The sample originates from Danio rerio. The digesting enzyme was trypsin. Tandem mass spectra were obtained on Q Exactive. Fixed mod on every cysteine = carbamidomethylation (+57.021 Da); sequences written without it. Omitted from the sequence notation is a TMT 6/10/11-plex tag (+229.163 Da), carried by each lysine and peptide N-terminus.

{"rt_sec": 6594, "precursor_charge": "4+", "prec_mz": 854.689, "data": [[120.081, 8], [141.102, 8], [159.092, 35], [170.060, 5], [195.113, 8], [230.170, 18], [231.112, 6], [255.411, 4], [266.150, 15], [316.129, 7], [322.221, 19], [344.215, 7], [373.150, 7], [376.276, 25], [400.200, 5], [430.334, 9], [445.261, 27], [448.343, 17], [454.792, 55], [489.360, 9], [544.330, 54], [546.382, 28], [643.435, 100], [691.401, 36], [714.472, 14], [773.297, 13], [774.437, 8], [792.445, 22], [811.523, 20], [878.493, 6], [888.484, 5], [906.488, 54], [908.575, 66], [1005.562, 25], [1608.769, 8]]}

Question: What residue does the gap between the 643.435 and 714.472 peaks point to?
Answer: The difference is 71.037, which corresponds to alanine (A), residue mass 71.037.

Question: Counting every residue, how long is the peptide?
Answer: It has 28 residues.

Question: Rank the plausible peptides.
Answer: NTVFTNVGETSDGGVWWEGLEPPAPGIK
Confidence: 0.99

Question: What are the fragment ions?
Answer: y4+ at 643.44 | y7+ at 908.58 | y7++ at 454.79 | b3+ at 544.33 | b6+ at 906.49 | b4+ at 691.40 | imm W at 159.09 | y3+ at 546.38 | b2+ at 445.26 | b7+ at 1005.56 | y1+ at 376.28 | b5+ at 792.45 | y6+ at 811.52 | y4++ at 322.22 | tag ion at 230.17 | int. PPA at 266.15 | y5+ at 714.47 | y2+ at 489.36 | int. PP at 195.11 | b5-H2O+ at 774.44 | b14+ at 1608.77 | imm F at 120.08 | b1+ at 344.22 | int. WE at 316.13 | int. WEG at 373.15 | a6+ at 878.49 | b6-H2O+ at 888.48 | int. GGVW at 400.20

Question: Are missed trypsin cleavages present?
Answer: The peptide contains none.

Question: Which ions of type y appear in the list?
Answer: y1, y2, y3, y4, y5, y6 and y7.

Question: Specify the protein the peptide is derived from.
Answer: phosphoenolpyruvate carboxykinase (GTP) (pck2, Q6P3H6), residues 364 to 391.